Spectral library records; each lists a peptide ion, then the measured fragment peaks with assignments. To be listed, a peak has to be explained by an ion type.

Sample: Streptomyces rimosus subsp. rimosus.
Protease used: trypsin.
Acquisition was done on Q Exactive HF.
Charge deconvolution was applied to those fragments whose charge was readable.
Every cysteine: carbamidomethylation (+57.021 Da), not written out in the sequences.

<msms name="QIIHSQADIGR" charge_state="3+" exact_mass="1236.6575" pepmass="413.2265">
<peaks>
<p mz="86.097" intensity="100" annotation="imm. L/I"/>
<p mz="175.120" intensity="74" annotation="y_1"/>
<p mz="110.072" intensity="69" annotation="imm. H"/>
<p mz="345.226" intensity="64" annotation="y_3"/>
<p mz="746.380" intensity="33" annotation="y_7"/>
<p mz="232.141" intensity="33" annotation="y_2"/>
<p mz="460.254" intensity="29" annotation="y_4"/>
<p mz="531.290" intensity="28" annotation="y_5"/>
<p mz="225.124" intensity="25" annotation="b_2-NH3"/>
<p mz="883.442" intensity="21" annotation="y_8"/>
<p mz="101.072" intensity="21" annotation="a_1"/>
<p mz="251.151" intensity="18" annotation="int(IH)"/>
<p mz="579.325" intensity="16" annotation="b_5"/>
<p mz="224.139" intensity="14" annotation="b_2-H2O"/>
<p mz="158.093" intensity="14" annotation="y_1-NH3"/>
<p mz="237.646" intensity="13" annotation="b_4-H2O²⁺"/>
<p mz="475.268" intensity="13" annotation="b_4-NH3"/>
<p mz="659.352" intensity="12" annotation="y_6"/>
<p mz="642.323" intensity="11" annotation="y_6-NH3"/>
<p mz="88.040" intensity="10" annotation="imm. D"/>
</peaks>
</msms>
Reliability: 99%

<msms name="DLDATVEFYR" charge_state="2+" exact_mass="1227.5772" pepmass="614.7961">
<peaks>
<p mz="201.124" intensity="100" annotation="a_2"/>
<p mz="1000.477" intensity="46" annotation="y_8"/>
<p mz="86.097" intensity="43" annotation="imm. L/I"/>
<p mz="814.411" intensity="31" annotation="y_6"/>
<p mz="229.119" intensity="29" annotation="b_2"/>
<p mz="885.448" intensity="26" annotation="y_7"/>
<p mz="344.147" intensity="23" annotation="b_3"/>
<p mz="713.363" intensity="23" annotation="y_5"/>
<p mz="175.120" intensity="19" annotation="y_1"/>
<p mz="485.252" intensity="13" annotation="y_3"/>
<p mz="136.076" intensity="9" annotation="imm. Y"/>
<p mz="120.081" intensity="7" annotation="imm. F"/>
<p mz="321.157" intensity="5" annotation="y_2-NH3"/>
<p mz="982.468" intensity="5" annotation="y_8-H2O"/>
<p mz="596.281" intensity="4" annotation="y_4-H2O"/>
<p mz="867.434" intensity="4" annotation="y_7-H2O"/>
</peaks>
</msms>
Reliability: 99%

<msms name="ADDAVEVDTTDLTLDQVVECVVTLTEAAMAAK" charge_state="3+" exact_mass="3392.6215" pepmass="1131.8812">
<peaks>
<p mz="1105.594" intensity="100" annotation="y_11"/>
<p mz="1006.528" intensity="95" annotation="y_10"/>
<p mz="792.393" intensity="86" annotation="y_8"/>
<p mz="1592.807" intensity="63" annotation="y_15"/>
<p mz="1493.736" intensity="60" annotation="y_14"/>
<p mz="700.316" intensity="47" annotation="b_7"/>
<p mz="905.478" intensity="45" annotation="y_9"/>
<p mz="601.247" intensity="41" annotation="b_6"/>
<p mz="373.136" intensity="39" annotation="b_4"/>
<p mz="472.205" intensity="35" annotation="b_5"/>
<p mz="1364.684" intensity="33" annotation="y_13"/>
<p mz="562.305" intensity="28" annotation="y_6"/>
<p mz="302.099" intensity="27" annotation="b_3"/>
<p mz="1204.668" intensity="25" annotation="y_12"/>
<p mz="420.232" intensity="23" annotation="y_4"/>
<p mz="691.345" intensity="22" annotation="y_7"/>
<p mz="286.141" intensity="21" annotation="int(DAV)"/>
<p mz="389.147" intensity="20" annotation="int(VEC)"/>
<p mz="491.266" intensity="17" annotation="y_5"/>
<p mz="988.507" intensity="16" annotation="y_10-H2O"/>
<p mz="289.187" intensity="16" annotation="y_3"/>
<p mz="444.209" intensity="15" annotation="a_5"/>
<p mz="244.093" intensity="13" annotation="int(DQ)"/>
<p mz="371.140" intensity="10" annotation="int(VEC-H2O)"/>
<p mz="345.143" intensity="10" annotation="a_4"/>
</peaks>
</msms>
Reliability: 99%